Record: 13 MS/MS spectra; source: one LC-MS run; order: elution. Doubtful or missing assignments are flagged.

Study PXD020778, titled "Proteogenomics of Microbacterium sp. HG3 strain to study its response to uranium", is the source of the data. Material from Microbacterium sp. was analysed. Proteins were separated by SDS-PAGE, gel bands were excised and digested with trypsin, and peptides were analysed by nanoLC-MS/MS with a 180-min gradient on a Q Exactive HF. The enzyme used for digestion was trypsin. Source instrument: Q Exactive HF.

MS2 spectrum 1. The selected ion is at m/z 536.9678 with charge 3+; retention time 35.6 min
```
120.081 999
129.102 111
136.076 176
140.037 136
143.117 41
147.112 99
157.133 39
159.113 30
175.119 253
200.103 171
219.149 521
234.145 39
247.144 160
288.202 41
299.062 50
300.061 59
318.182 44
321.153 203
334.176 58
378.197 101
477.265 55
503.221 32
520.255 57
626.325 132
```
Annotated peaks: y(1) +K (147.11), y(2) +S (234.15), y(4) +GS (378.20), y(5) +V (477.27), b(2) +FV (247.14), b(3) +A (318.18), y(1)-H2O (129.10), a(2) (219.15), imm F (120.08)
Top candidate: FVALPRPDHVVGSSK
Reliability: 0.90
Stretches of unproven order: F1-V2, L4-V10, G12-S13

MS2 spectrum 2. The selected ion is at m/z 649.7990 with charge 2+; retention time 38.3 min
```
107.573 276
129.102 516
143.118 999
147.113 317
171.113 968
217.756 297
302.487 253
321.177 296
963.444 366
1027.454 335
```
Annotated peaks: y(1) +K (147.11), y(3) +SS (321.18), y(9) (1027.45), b(2) +GL (171.11), y(1)-H2O (129.10), y(9)-CH4SO (963.44), a(2) (143.12)
Top candidate: GLTPM[Oxidation]EFADSSK
Reliability: 0.90
Stretches of unproven order: G1-L2, P4-D9

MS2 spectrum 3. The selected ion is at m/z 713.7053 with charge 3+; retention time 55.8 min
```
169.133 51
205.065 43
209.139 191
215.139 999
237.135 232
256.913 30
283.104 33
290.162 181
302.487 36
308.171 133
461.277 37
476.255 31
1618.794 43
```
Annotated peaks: y(2) +PV (215.14), b(2) +HV (237.14), b(3) +A (308.17), b(5) +PA (476.26), b(3)-H2O (290.16), a(2) (209.14)
Top candidate: HVAPALGWKPNAEGPVQGDPV
Reliability: 0.60

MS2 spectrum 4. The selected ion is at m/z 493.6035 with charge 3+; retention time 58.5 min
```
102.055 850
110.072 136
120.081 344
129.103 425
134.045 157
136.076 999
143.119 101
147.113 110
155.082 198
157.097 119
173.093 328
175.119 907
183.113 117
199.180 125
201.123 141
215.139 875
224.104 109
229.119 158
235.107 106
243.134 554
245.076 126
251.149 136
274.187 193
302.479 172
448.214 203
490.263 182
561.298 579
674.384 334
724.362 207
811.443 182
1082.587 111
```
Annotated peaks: y(1) +R (175.12), y(4) +GTD (448.21), y(5) +L (561.30), y(6) +L (674.38), y(7) +H (811.44), y(10) +SAL (1082.59), b(2) +LE (243.13), a(2) (215.14), internal-GP (155.08), internal-LH (251.15), imm E (102.06), imm H (110.07)
Top candidate: LEGPSALHLLGTDR
Reliability: 0.99
Stretches of unproven order: L1-E2, G3-P4, S5-L7, G11-D13

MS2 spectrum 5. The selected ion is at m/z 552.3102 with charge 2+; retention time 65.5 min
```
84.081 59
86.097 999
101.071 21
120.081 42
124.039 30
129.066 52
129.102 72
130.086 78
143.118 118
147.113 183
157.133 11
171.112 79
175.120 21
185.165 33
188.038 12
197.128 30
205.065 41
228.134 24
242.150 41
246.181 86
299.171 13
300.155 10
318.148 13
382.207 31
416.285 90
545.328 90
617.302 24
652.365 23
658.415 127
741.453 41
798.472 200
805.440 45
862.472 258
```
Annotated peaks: y(1) +K (147.11), y(2) +V (246.18), y(4) +GL (416.29), y(5) +E (545.33), y(6) +L (658.42), y(7) +M[Oxidation] (805.44), y(8) +G (862.47), b(2) +AG (129.07), b(3) +L (242.15), b(4) +G (299.17), y(1)-H2O (129.10), y(1)-NH3 (130.09), y(7)-CH4SO (741.45), y(8)-CH4SO (798.47), b(5)-CH4SO (382.21), a(2) (101.07), internal-GL-CO (143.12), internal-GL (171.11), internal-GM[Oxidation] (205.07), internal-GLG (228.13), internal-LEG (300.16), internal-LGM[Oxidation] (318.15), imm K-NH3 (84.08), imm L/I (86.10)
Top candidate: AGLGM[Oxidation]LEGLVK
Reliability: 0.99
Stretches of unproven order: A1-G2, G8-L9

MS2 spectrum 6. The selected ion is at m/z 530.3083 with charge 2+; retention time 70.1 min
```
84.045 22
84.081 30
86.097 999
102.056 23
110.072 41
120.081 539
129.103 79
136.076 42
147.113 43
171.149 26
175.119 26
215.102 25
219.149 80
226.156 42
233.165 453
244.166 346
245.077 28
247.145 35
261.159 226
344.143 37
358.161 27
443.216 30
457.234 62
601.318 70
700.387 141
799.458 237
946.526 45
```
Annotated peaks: y(1) +K (147.11), y(2) +P (244.17), y(5) +DEL (601.32), y(6) +V (700.39), y(7) +V (799.46), y(8) +F (946.53), b(2) +IF (261.16), y(1)-H2O (129.10), y(2)-H2O (226.16), a(2) (233.17), internal-VD (215.10), internal-FV-CO (219.15), internal-DE (245.08), internal-FV (247.15), internal-VDE (344.14), internal-DEL (358.16), internal-VVDE (443.22), imm E-H2O (84.05), imm K-NH3 (84.08), imm L/I (86.10), imm E (102.06), imm F (120.08)
Top candidate: IFVVDELPK
Reliability: 0.99
Stretches of unproven order: D5-L7

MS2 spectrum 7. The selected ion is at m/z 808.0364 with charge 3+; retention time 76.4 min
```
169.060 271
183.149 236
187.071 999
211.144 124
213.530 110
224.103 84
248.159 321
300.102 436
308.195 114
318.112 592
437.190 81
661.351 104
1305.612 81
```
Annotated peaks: y(2) +TK (248.16), y(6) (661.35), b(2) +EG (187.07), b(3) +M (318.11), b(2)-H2O (169.06), b(3)-H2O (300.10), internal-PI-CO (183.15), internal-PI (211.14), internal-PPI (308.20)
Top candidate: EGMFPPIVMDEERDDEGNITK
Reliability: 0.90
Stretches of unproven order: E1-G2, F4-D15, E16-I19, T20-K21

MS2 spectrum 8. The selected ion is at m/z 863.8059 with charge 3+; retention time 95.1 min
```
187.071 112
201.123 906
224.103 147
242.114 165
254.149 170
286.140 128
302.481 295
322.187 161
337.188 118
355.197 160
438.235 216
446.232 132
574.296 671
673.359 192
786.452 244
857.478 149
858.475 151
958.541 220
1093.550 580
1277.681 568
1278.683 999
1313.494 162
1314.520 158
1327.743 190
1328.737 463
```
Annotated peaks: y(5) (446.23), y(7) +GA (574.30), y(8) +V (673.36), y(8)++ (337.19), y(9) +I (786.45), y(10) +A (857.48), y(11) +T (958.54), b(10) (1093.55), b(12) +LA (1277.68), internal-PGS-H2O (224.10), internal-PGS (242.11), internal-PGSL (355.20), y(10) isotope (858.48)
Top candidate: AEILHSVDLDLAPGSLTAIVGANGAGK
Reliability: 0.90
Stretches of unproven order: A1-D10, L11-A12, P13-L16, G21-A22, N23-K27

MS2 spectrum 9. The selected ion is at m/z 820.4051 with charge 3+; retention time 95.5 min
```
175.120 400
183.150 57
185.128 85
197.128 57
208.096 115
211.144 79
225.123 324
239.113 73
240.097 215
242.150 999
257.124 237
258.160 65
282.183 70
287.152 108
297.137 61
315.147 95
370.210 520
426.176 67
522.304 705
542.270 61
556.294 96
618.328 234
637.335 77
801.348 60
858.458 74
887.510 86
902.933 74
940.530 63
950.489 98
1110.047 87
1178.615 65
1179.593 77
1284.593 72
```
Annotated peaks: y(1) +R (175.12), y(4) +ALY (522.30), y(5) +D (637.34), y(8) +ELA (950.49), y(15)++ (902.93), b(2) +IQ (242.15), b(3) +Q (370.21), b(4) +W (556.29), b(2)-NH3 (225.12), internal-LA (185.13), internal-QQ (257.12), internal-QW-CO (287.15), internal-QW (315.15)
Top candidate: IQQWVGYDFTRDELADALYR
Reliability: 0.90
Stretches of unproven order: I1-Q2, G6-D12, E13-A15, A17-Y19

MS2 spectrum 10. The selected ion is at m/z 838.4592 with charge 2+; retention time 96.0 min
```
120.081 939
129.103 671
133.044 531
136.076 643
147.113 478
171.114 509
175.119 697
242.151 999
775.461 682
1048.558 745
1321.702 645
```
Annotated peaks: y(1) +K (147.11), y(7) (775.46), y(10) +DGT (1048.56), y(12) +C[Carbamidomethyl]L (1321.70), b(2) +GI (171.11), b(3) +A (242.15), y(1)-H2O (129.10), imm F (120.08), imm C(cam) (133.04)
Top candidate: GIALC[Carbamidomethyl]LDGTPTVFLAK
Reliability: 0.90
Stretches of unproven order: G1-I2, C5-L6, D7-T9, P10-A15

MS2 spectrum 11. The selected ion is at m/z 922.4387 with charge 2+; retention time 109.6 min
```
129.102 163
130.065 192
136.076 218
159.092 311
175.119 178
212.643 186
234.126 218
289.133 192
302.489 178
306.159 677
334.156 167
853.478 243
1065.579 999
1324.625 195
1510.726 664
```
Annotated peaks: y(1) +R (175.12), y(9) (1065.58), y(14) (1510.73), b(2) +WF (334.16), a(2) (306.16), imm Y (136.08), imm W (159.09)
Top candidate: WFADGSDPDYALLAFR
Reliability: 0.90
Stretches of unproven order: W1-F2, A3-D7, P8-F15

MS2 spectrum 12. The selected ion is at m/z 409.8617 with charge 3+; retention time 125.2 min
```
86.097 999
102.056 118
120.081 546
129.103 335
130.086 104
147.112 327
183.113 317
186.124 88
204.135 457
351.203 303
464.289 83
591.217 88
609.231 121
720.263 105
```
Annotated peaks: y(1) +K (147.11), y(2) +G (204.14), y(1)-H2O (129.10), y(1)-NH3 (130.09), y(2)-H2O (186.12)
Top candidate: TTTSQMTSWGK
Reliability: 0.60

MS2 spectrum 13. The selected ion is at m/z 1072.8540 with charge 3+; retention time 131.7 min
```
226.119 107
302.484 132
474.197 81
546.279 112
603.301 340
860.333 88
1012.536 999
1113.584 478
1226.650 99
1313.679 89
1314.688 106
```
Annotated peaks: y(4) (546.28), y(5) +G (603.30), y(9) (1012.54), y(10) +T (1113.58), internal-PQ (226.12), internal-DTWA (474.20)
Top candidate: GVPGGFDAEADILDTWATSSLTPQLAGGWQR
Reliability: 0.60